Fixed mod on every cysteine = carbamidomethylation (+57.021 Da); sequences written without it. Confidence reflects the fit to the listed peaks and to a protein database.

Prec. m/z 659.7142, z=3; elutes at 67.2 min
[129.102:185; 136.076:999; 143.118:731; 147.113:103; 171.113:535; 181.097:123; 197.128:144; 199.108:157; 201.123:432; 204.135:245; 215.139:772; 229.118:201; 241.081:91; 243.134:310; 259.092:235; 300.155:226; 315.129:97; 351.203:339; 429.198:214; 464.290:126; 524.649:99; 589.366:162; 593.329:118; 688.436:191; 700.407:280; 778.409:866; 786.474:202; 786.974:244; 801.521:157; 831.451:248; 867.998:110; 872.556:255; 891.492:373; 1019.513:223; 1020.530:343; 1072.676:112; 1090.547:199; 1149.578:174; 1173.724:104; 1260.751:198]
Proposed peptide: EIYPTLSTSLALVNSLKK (confidence 99%)
Calculated monoisotopic mass: 1976.1194 Da | Cleavages seen: 10 of 17 | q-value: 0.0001 | Neutral mass: 1976.121 Da
Fragment ions:
- y1, 147.113
- y5, 589.366
- y6, 688.436
- y7, 801.521
- y8, 872.556
- y10, 1072.676
- y11, 1173.724
- y12, 1260.751
- y15++, 786.474
- y15+++, 524.649
- y16++, 867.998
- b2, 243.134
- y1-H2O, 129.102
- a2, 215.139
- Imm-Y, 136.076
- y15++ M+1, 786.974

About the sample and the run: Sample conditions: organism: Metallosphaera javensis; material: whole cells; treatment: none (host monoculture). The digestion used trypsin. MS2 spectra: HCD, acquired on Orbitrap Exploris 480.